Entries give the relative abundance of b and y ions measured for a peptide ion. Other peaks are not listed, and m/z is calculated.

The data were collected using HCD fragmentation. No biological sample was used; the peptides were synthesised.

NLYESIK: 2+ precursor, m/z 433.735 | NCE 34
147.113[0.74] <y1>
228.134[1.00] <b2>
260.197[0.07] <y2>
347.229[0.04] <y3>
391.198[0.29] <b3>
607.272[0.04] <b5>
639.335[0.58] <y5>

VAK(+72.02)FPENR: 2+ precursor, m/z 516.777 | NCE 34
171.113[0.10] <b2>
175.119[0.13] <y1>
258.132[0.02] <y4(2+)>
289.162[0.17] <y2>
331.666[0.02] <y5(2+)>
371.229[0.40] <b3>
418.204[0.03] <y3>
431.725[0.04] <y6(2+)>
467.243[0.01] <y7(2+)>
515.257[1.00] <y4>
518.297[0.02] <b4>
662.326[0.79] <y5>
862.442[0.38] <y6>
933.479[0.20] <y7>

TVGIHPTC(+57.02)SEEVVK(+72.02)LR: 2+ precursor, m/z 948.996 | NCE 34
175.119[0.99] <y1>
201.123[0.30] <b2>
258.145[0.80] <b3>
288.203[0.38] <y2>
371.229[0.18] <b4>
488.319[0.08] <y3>
508.288[1.00] <b5>
587.388[0.12] <y4>
686.456[0.20] <y5>
815.499[0.12] <y6>
944.541[0.10] <y7>
1031.573[0.23] <y8>

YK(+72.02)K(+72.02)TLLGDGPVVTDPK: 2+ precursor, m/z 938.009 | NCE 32
147.113[0.07] <y1>
244.166[1.00] <y2>
359.193[0.10] <y3>
364.187[0.89] <b2>
460.240[0.25] <y4>
464.243[0.01] <y9(2+)>
532.287[0.01] <b8(2+)>
559.309[0.20] <y5>
564.303[0.63] <b3>
656.361[0.01] <y13(2+)>
658.377[0.02] <y6>
665.350[0.13] <b4>
755.430[0.08] <y7>
756.419[0.06] <y14(2+)>
778.435[0.09] <b5>
812.451[0.53] <y8>
816.430[0.01] <b14(2+)>
856.477[0.03] <y15(2+)>
891.519[0.12] <b6>
927.478[0.10] <y9>
948.540[0.01] <b7>
984.500[0.70] <y10>
1063.567[0.02] <b8>
1097.584[0.37] <y11>
1120.589[0.02] <b9>
1210.668[0.14] <y12>
1217.641[0.01] <b10>
1311.715[0.22] <y13>
1316.710[0.01] <b11>
1511.832[0.12] <y14>
1631.853[0.01] <b14>

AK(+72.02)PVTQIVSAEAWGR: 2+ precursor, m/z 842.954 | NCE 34
175.119[0.13] <y1>
232.140[0.06] <y2>
272.160[0.39] <b2>
369.213[0.04] <b3>
418.220[0.06] <y3>
455.274[0.01] <b8(2+)>
468.282[0.03] <b4>
489.257[0.16] <y4>
618.299[0.07] <y5>
689.337[0.09] <y6>
697.388[0.03] <b6>
707.378[0.07] <y13(2+)>
776.369[0.38] <y7>
807.436[0.01] <y14(2+)>
810.472[0.01] <b7>
875.437[0.57] <y8>
988.521[0.32] <y9>
1116.580[0.26] <y10>
1217.627[0.56] <y11>
1316.696[0.08] <y12>
1413.749[1.00] <y13>

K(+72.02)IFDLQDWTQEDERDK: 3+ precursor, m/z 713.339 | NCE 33
147.113[0.19] <y1>
262.140[0.05] <y2>
314.207[0.45] <b2>
418.241[0.13] <y3>
460.209[0.03] <y7(2+)>
461.276[0.15] <b3>
510.733[0.12] <y8(2+)>
547.283[0.53] <y4>
576.303[0.24] <b4>
603.773[0.14] <y9(2+)>
661.286[0.12] <y10(2+)>
662.310[0.30] <y5>
689.387[0.10] <b5>
725.316[0.16] <y11(2+)>
781.858[0.36] <y12(2+)>
791.353[0.40] <y6>
817.445[0.06] <b6>
839.371[0.28] <y13(2+)>
912.905[0.91] <y14(2+)>
919.412[0.58] <y7>
932.472[0.15] <b7>
969.447[0.14] <y15(2+)>
1020.459[1.00] <y8>
1206.539[0.53] <y9>
1321.566[0.75] <y10>
1449.624[0.20] <y11>
1677.735[0.03] <y13>

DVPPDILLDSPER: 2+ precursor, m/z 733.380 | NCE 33
175.119[0.12] <y1>
215.103[0.03] <b2>
312.155[0.05] <b3>
488.246[0.21] <y4>
577.806[0.08] <y10(2+)>
603.273[0.08] <y5>
626.333[1.00] <y11(2+)>
716.357[0.12] <y6>
829.441[0.12] <y7>
942.525[0.08] <y8>
1057.552[0.08] <y9>
1154.605[0.29] <y10>
1251.658[0.06] <y11>

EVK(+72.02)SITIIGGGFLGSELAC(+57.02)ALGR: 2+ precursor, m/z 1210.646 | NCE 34
175.119[0.68] <y1>
232.140[0.48] <y2>
429.234[0.85] <b3>
675.845[0.46] <y13(2+)>
730.398[0.30] <b6>
1407.705[0.35] <y14>
1464.726[1.00] <y15>

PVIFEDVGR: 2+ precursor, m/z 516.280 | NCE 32
175.119[0.11] <y1>
197.128[0.96] <b2>
223.622[0.01] <y4(2+)>
232.140[0.02] <y2>
310.213[0.17] <b3>
331.209[0.32] <y3>
361.677[0.01] <y6(2+)>
418.219[0.01] <y7(2+)>
446.236[0.13] <y4>
457.281[0.02] <b4>
575.278[0.22] <y5>
701.350[0.01] <b6>
722.347[0.76] <y6>
800.419[0.01] <b7>
835.431[1.00] <y7>
934.499[0.24] <y8>

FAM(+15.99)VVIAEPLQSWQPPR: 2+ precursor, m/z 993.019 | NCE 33
175.119[0.86] <y1>
219.113[0.12] <b2>
366.148[0.39] <b3>
369.224[0.35] <y3>
465.217[0.33] <b4>
1108.590[1.00] <y9>
1237.632[0.25] <y10>
1308.670[0.61] <y11>
1421.754[0.50] <y12>
1520.822[0.23] <y13>

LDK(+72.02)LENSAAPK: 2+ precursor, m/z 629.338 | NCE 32
147.113[0.22] <y1>
229.118[0.28] <b2>
244.166[1.00] <y2>
315.203[0.29] <y3>
386.240[0.01] <y4>
429.234[0.95] <b3>
472.240[0.02] <b8(2+)>
473.272[0.13] <y5>
515.282[0.22] <y9(2+)>
542.318[0.03] <b4>
556.285[0.10] <b10(2+)>
572.796[0.01] <y10(2+)>
587.315[0.34] <y6>
671.361[0.02] <b5>
716.357[0.59] <y7>
829.441[0.96] <y8>
872.436[0.01] <b7>
943.473[0.04] <b8>
1014.510[0.06] <b9>
1029.557[0.33] <y9>
1111.563[0.17] <b10>
1144.584[0.28] <y10>